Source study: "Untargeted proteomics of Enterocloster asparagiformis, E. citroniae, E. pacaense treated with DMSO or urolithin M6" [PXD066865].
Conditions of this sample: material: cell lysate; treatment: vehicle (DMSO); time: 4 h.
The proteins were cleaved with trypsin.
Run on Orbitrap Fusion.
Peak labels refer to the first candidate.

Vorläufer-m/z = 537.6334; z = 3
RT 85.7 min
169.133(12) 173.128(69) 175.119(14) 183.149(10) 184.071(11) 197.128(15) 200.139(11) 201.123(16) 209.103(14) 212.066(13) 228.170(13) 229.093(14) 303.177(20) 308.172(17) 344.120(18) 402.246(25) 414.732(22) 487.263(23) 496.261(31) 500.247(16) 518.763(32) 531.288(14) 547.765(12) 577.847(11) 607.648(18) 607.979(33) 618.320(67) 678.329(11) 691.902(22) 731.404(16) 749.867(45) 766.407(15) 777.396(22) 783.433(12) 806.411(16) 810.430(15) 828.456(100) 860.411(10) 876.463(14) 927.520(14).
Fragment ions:
- int VP-CO, 169.133
- int LS-CO, 173.128
- y1, 175.119
- int VP, 197.128
- int LS, 201.123
- b2-NH3, 212.066
- int VK, 228.170
- b2, 229.093
- y3, 303.177
- b3, 344.120
- y4, 402.246
- y8++, 414.732
- y5, 531.288
- y11++, 577.847
- y6, 618.320
- y13++, 691.902
- y7, 731.404
- b7-NH3, 766.407
- b7, 783.433
- y8, 828.456
- y9, 927.520
Peptide call: NNDIVKVPLSEVAGR (0.99)
Modifications: none | Chemical formula: C69H119N21O23 | Theoretical neutral mass: 1609.8788 Da | Precursor error: -0.2 ppm | Matched intensity: 59% | Cleavages seen: 11 of 14 | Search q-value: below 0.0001 | Precursor neutral mass: 1609.878 Da | Order not fixed by the main ion series: V5-K6, A13-G14